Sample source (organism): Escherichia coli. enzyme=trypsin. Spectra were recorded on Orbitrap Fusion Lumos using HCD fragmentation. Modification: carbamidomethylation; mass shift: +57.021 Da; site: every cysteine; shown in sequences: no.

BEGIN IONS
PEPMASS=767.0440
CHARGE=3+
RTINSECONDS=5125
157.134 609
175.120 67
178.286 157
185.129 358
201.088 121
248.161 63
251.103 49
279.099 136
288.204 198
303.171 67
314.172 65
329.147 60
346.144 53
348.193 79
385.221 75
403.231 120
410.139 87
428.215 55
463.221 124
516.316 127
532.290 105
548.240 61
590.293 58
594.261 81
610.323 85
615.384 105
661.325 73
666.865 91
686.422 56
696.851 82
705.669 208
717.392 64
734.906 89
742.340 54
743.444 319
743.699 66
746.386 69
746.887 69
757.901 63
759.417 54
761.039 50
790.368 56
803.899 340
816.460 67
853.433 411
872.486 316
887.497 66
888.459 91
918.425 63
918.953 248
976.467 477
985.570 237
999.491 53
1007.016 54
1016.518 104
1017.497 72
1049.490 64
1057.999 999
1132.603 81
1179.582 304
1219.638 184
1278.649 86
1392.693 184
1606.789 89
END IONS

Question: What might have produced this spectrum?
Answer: ALYDMVDVNVYQENIFHTK (very strong)

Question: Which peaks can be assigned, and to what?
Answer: 157.134 is a2 | 185.129 is b2 | 248.161 is y2 | 251.103 is int YD-CO | 279.099 is int YD | 314.172 is int VDV | 329.147 is int DVN | 346.144 is int DMV | 348.193 is b3 | 385.221 is y3 | 410.139 is int YDM | 428.215 is int VDVN | 463.221 is b4 | 532.290 is y4 | 590.293 is y9 2+ | 594.261 is b5 | 696.851 is y11 2+ | 705.669 is y17 3+ | 746.386 is y12 2+ | 746.887 is y12 2+ M+1 | 759.417 is y6 | 761.039 is parent-H2O 3+ | 803.899 is y13 2+ | 853.433 is y14 2+ | 888.459 is y7 | 918.953 is y15 2+ | 976.467 is y16 2+ | 999.491 is y8-NH3 | 1016.518 is y8 | 1049.490 is y17-NH3 2+ | 1057.999 is y17 2+ | 1179.582 is y9 | 1278.649 is y10 | 1392.693 is y11 | 1606.789 is y13